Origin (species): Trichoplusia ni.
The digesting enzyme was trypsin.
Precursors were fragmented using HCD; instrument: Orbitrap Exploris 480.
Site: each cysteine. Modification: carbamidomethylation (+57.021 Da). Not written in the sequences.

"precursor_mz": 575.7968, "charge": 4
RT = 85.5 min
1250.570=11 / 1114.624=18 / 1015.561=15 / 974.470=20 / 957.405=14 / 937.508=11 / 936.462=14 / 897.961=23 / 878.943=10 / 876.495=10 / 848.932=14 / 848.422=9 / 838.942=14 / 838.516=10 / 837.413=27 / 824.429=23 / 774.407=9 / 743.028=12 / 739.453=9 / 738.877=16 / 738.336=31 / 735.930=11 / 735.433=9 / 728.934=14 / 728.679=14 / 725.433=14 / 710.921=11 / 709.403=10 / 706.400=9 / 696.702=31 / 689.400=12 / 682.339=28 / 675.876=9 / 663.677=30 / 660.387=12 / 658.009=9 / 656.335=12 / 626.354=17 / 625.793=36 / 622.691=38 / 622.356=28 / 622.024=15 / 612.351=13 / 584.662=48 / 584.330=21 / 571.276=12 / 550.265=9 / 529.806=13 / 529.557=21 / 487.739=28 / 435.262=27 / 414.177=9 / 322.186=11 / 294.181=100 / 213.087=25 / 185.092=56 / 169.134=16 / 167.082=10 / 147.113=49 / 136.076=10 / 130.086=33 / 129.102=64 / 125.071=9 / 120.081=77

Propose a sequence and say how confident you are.
DPVSRTPALIFEHVNNTDFK - 99%

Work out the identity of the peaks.
120.08 (imm(F)), 129.10 (y1-H2O), 130.09 (y1-NH3), 147.11 (y1), 185.09 (a2), 213.09 (b2), 294.18 (y2), 414.18 (internal FEH), 487.74 (y8++), 625.79 (y10++), 656.34 (b6), 663.68 (y17+++), 682.34 (y11++), 696.70 (y18+++), 738.34 (y6), 738.88 (y12++), 824.43 (b8), 837.41 (y7), 838.94 (b15++), 937.51 (b9), 974.47 (y8), 1250.57 (y10)